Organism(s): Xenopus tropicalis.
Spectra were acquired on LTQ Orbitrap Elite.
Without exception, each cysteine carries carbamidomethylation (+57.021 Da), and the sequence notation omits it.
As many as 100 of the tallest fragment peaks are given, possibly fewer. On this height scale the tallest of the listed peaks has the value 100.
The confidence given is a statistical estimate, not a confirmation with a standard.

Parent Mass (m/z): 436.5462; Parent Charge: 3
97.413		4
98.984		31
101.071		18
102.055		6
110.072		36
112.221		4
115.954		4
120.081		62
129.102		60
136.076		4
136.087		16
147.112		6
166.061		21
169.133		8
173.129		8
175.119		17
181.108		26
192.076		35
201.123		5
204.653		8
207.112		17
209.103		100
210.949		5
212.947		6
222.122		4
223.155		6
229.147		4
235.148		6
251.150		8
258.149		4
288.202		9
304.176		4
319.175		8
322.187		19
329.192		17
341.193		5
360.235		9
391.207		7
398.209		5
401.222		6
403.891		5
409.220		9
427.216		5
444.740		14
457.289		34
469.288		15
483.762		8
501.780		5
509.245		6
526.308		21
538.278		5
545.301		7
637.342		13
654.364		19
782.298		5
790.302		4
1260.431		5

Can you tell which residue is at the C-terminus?
That is lysine (K).

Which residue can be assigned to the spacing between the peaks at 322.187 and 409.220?
gap=87.033; residue=serine (S); residue mass=87.032

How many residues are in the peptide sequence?
Residue count: 11.

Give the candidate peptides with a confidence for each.
AHISFQS[+79.9663]PGRK
Posterior probability: 0.99

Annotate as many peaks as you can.
209.103 → b2+
120.081 → Imm-F
129.102 → y1-H2O+
110.072 → Imm-H
457.289 → y4+
181.108 → a2+
526.308 → y5-H3PO4+
322.187 → b3+
654.364 → y6-H3PO4+
101.071 → Imm-Q
444.740 → y8-H3PO4++
360.235 → y3+
409.220 → b4+
251.150 → internal HI
173.129 → internal IS-CO
391.207 → b4-H2O+
147.112 → y1+
401.222 → y7-H3PO4++
223.155 → internal HI-CO
538.278 → b5-H2O+
201.123 → internal IS
403.891 → p-H3PO4+++
229.147 → y4++
304.176 → b3-H2O+